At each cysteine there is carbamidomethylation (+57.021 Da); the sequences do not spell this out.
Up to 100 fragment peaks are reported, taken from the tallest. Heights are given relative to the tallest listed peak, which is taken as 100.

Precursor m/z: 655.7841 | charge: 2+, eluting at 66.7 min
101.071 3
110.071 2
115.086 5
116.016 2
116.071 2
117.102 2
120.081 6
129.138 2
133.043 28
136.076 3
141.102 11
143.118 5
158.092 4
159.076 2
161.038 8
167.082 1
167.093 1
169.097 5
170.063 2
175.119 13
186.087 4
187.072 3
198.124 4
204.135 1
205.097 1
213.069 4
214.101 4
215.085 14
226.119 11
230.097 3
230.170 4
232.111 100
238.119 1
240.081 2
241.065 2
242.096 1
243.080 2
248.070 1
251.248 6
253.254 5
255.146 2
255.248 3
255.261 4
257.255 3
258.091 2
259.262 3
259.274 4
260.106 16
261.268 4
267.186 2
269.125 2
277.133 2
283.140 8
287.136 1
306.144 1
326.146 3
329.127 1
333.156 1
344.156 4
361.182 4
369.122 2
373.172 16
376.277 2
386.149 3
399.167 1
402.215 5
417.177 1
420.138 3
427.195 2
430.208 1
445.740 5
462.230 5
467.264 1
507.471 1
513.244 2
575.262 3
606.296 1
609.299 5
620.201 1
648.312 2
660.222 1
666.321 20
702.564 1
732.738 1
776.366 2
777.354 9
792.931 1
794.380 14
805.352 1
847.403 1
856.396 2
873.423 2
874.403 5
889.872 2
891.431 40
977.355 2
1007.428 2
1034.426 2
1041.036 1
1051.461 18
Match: CVCPQGFTGER [very strong, 99%]
Modified residues: only the fixed ones | Chemical formula: C53H83N17O18S2 | Precursor mass error: -0.5 ppm | Intensity explained: 65% | From protein: Heparan sulfate proteoglycan 2 (Perlecan) (MGAL_10B066868, A0A8B6E7A6) | Location: 1178-1188 | Taxon: Mytilus galloprovincialis
Peak annotations:
232.111	a2
891.431	y8
133.043	a1
666.321	y6
1051.461	y9
260.106	b2
794.380	y7
175.119	y1
226.119	int PQ
777.354	y7-17
283.140	int PQG
120.081	immonium F
462.230	y4
609.299	y5
874.403	y8-17
198.124	int PQ-28
344.156	y3-17
361.182	y3
186.087	int QG
158.092	y1-17
386.149	int CPQ
420.138	b3
230.097	int CP-28
187.072	int GE
101.071	immonium Q
258.091	int CP
873.423	y8-18
159.076	int TG
648.312	y6-18
776.366	y7-18
1034.426	y9-17
430.208	int PQGF
333.156	int QGF
287.136	y2-17
306.144	int GFT
205.097	int GF
242.096	b2-18

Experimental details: The sample derives from Mytilus galloprovincialis. Sample details: run type: fraction series; material: hemocytes; tmt mix: 5 control and 5 Vibrio splendidus infected pools; fraction: high pH fraction 1. The protein sample was treated with trypsin for digestion. Instrument used: LTQ Orbitrap Elite.